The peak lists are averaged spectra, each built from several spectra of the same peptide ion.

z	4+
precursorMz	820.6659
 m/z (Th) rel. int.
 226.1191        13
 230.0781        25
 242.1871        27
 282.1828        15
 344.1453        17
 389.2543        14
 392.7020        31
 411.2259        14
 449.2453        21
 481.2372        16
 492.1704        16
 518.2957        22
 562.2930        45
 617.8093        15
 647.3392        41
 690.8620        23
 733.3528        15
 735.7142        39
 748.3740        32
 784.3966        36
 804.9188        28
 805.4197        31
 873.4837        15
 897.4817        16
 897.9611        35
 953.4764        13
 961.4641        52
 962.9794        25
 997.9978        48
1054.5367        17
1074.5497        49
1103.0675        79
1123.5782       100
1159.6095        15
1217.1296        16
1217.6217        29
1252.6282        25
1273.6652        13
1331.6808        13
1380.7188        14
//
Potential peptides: {"LKN[Deamidated]DFDLDLPIAEWLDKEPELHEETLR": "secure"}
Explained intensity: 78%; Bond coverage: 18 of 26; Source protein: Protein translocase subunit SecA (secA, P10408); Location: 710-736; Organism: Escherichia coli; Order taken from the database: L1-K2, N3-D6, A12-E13, P19-E20, T25-R27
Ion assignments: {"242.1871": "b2", "282.1828": "int(PIA)", "344.1453": "int(DLD)", "389.2543": "y3", "392.7020": "y6++", "411.2259": "int(PIAE)", "449.2453": "y7++", "518.2957": "y4", "562.2930": "y9++", "617.8093": "y10-H2O++", "647.3392": "y5", "690.8620": "y11++", "735.7142": "y18+++", "748.3740": "y12++", "784.3966": "y6", "804.9188": "y13++", "805.4197": "y13++ iso1", "897.4817": "y7", "897.9611": "y14++", "953.4764": "y15-H2O++", "997.9978": "y16++", "1054.5367": "y17++", "1103.0675": "y18++", "1123.5782": "y9", "1159.6095": "y19++", "1217.1296": "y20++", "1217.6217": "y20++ iso1", "1252.6282": "y10", "1273.6652": "y21++", "1380.7188": "y11"}

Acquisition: Species sampled: Escherichia coli. The experiment used HCD for fragmentation.